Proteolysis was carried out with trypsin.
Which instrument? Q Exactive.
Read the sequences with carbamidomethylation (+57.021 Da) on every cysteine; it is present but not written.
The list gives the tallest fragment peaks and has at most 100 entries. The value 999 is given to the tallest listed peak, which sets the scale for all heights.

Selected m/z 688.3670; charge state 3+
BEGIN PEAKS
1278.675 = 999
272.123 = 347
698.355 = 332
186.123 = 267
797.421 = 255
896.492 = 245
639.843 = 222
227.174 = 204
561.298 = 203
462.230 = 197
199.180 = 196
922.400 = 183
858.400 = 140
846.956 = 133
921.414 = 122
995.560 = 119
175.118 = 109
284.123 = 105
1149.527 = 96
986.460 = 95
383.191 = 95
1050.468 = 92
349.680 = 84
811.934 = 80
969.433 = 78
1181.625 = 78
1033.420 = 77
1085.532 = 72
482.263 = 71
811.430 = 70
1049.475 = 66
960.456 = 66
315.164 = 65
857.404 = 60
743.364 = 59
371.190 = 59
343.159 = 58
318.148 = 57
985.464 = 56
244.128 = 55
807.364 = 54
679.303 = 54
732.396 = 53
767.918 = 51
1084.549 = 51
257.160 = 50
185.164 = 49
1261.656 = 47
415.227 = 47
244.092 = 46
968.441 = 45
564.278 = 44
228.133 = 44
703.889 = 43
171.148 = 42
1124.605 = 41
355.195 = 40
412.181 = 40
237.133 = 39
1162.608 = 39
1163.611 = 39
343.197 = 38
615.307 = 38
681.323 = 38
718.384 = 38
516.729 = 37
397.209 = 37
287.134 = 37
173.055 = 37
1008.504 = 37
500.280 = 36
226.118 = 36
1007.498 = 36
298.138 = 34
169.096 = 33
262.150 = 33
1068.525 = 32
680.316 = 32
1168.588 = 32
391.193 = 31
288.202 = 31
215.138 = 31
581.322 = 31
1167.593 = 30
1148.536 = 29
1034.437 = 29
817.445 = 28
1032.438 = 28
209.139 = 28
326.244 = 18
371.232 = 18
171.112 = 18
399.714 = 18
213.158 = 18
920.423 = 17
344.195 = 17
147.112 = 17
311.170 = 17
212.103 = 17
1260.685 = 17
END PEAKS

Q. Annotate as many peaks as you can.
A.
m/z 175.118: y1+
m/z 391.193: y3+
m/z 462.230: y4+
m/z 561.298: y5+
m/z 698.355: y6+
m/z 349.680: y6++
m/z 797.421: y7+
m/z 896.492: y8+
m/z 995.560: y9+
m/z 1124.605: y10+
m/z 1181.625: y11+
m/z 1278.675: y12+
m/z 639.843: y12++
m/z 703.889: y13++
m/z 732.396: y14++
m/z 767.918: y15++
m/z 811.430: y16++
m/z 846.956: y17++
m/z 173.055: b2+
m/z 272.123: b3+
m/z 371.190: b4+
m/z 1068.525: b12+
m/z 1167.593: b13+
m/z 287.134: y2-NH3+
m/z 681.323: y6-NH3+
m/z 1163.611: y11-H2O+
m/z 1261.656: y12-NH3+
m/z 244.128: a3+
m/z 343.197: a4+
m/z 171.112: int. VA
m/z 186.123: int. GK
m/z 209.139: int. VH-CO
m/z 237.133: int. VH
m/z 257.160: int. AGK
m/z 284.123: int. PGE
m/z 383.191: int. PGEV
m/z 811.934: y16++ M+1
m/z 1168.588: b13+ M+1

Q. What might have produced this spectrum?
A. GDVVASAGKPGEVVVHVASER (prob. 99%)